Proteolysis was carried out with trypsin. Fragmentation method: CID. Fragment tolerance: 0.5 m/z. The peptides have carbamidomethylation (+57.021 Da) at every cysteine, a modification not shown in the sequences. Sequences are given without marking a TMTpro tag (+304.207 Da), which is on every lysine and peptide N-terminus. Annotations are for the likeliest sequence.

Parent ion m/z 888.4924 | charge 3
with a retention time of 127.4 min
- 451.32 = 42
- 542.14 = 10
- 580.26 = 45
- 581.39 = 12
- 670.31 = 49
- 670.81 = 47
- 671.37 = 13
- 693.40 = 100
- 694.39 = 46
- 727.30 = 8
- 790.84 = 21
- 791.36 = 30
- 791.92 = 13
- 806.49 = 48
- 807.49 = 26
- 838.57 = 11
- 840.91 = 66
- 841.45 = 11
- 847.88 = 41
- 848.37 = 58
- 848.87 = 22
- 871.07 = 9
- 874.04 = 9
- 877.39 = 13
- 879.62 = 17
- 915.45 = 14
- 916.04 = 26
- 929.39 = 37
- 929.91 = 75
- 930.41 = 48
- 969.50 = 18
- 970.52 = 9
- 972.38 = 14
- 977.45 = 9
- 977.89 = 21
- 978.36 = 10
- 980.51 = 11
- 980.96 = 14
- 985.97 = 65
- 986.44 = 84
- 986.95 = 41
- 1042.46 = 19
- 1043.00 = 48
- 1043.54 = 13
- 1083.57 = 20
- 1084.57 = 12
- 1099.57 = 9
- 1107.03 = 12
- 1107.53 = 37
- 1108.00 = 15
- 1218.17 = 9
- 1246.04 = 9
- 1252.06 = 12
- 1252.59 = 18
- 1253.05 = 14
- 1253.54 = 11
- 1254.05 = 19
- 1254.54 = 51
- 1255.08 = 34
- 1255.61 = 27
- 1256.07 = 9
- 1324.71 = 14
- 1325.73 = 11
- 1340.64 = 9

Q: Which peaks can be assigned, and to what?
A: 451.32 -> y1, 580.26 -> y2, 581.39 -> y2 13C, 670.31 -> b9^2, 693.40 -> y3, 694.39 -> y3 13C, 791.36 -> b11^2, 806.49 -> y4, 807.49 -> y4 13C, 848.37 -> b12^2, 915.45 -> y12^2, 929.91 -> b13^2, 969.50 -> y5, 970.52 -> y5 13C, 986.44 -> b14^2, 1043.00 -> b15^2, 1083.57 -> y6, 1084.57 -> y6 13C, 1107.53 -> b16^2, 1324.71 -> y8, 1325.73 -> y8 13C

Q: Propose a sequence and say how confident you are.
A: {"YRGPGIFEDLQNYILEK": 0.99}

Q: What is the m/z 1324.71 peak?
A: Ion: y8. m/z: 1324.71. Corresponds to the last 8 residues (LQNYILEK), charge 1+.

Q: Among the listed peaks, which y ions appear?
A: y1, y2, y3, y4, y5, y6, y8 and y12.

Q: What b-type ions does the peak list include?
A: b9, b11, b12, b13, b14, b15 and b16.